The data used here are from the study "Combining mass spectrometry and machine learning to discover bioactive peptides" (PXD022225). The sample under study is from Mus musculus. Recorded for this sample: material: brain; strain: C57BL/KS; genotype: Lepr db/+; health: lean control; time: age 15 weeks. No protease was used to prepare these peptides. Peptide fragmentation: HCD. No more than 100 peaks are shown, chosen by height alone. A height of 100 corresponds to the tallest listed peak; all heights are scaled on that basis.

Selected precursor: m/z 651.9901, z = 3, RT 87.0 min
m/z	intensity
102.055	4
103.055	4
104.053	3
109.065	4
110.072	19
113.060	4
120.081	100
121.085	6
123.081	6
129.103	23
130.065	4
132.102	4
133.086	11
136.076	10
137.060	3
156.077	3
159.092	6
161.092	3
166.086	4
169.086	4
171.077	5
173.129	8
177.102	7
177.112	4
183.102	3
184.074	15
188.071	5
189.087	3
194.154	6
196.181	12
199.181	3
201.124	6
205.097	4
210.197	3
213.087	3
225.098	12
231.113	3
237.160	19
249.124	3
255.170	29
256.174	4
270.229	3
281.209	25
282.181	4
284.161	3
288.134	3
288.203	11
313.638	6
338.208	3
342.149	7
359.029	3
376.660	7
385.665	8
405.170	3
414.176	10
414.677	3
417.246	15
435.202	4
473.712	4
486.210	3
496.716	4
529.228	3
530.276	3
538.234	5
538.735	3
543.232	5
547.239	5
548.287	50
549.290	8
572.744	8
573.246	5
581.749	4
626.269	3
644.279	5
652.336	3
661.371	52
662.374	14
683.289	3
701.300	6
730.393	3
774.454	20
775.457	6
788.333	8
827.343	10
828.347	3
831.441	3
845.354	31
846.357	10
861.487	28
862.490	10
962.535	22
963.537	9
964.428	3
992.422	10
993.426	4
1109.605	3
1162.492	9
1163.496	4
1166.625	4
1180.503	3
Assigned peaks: 120.08 F immonium | 661.37 y5 | 548.29 y4 | 845.35 b10 | 861.49 y7 | 962.54 y8 | 774.45 y6 | 110.07 H immonium | 417.25 y3 | 662.37 y5 13C | 225.10 b2 | 288.20 y2 | 414.18 b10-H2O^2+ | 846.36 b10 13C | 862.49 y7 13C | 992.42 b11 | 827.34 b10-H2O | 1162.49 b13-H2O | 963.54 y8 13C | 173.13 SL-CO internal | 788.33 b9 | 549.29 y4 13C | 385.67 b9-H2O^2+ | 177.10 FG-CO internal | 342.15 b8-H2O^2+ | 121.09 F immonium 13C | 201.12 SL internal | 701.30 b8 | 775.46 y6 13C | 313.64 b7-H2O^2+ | 543.23 b6 | 171.08 TS-H2O internal | 538.23 b12-H2O^2+ | 644.28 b7 | 547.24 b12^2+ | 102.06 E immonium | 993.43 b11 13C | 1163.50 b13-H2O 13C | 581.75 b13-H2O^2+ | 205.10 FG internal | 132.10 y1 | 1166.63 y10 | 496.72 b11^2+ | 1109.61 y9 | 1180.50 b13 | 964.43 a11 | 249.12 FT internal | 683.29 b8-H2O | 161.09 TS-CO internal | 189.09 TS internal | 530.28 y4-H2O | 104.05 M immonium | 486.21 b5 | 231.11 FT-H2O internal | 626.27 b7-H2O | 538.74 b12-H2O^2+ 13C | 414.68 b10-H2O^2+ 13C | 828.35 b10-H2O 13C
Likeliest peptide: HSFGGGTGSGFTSLLMERL (prob. 0.99)
Modifications: none
Mass error: +3.6 ppm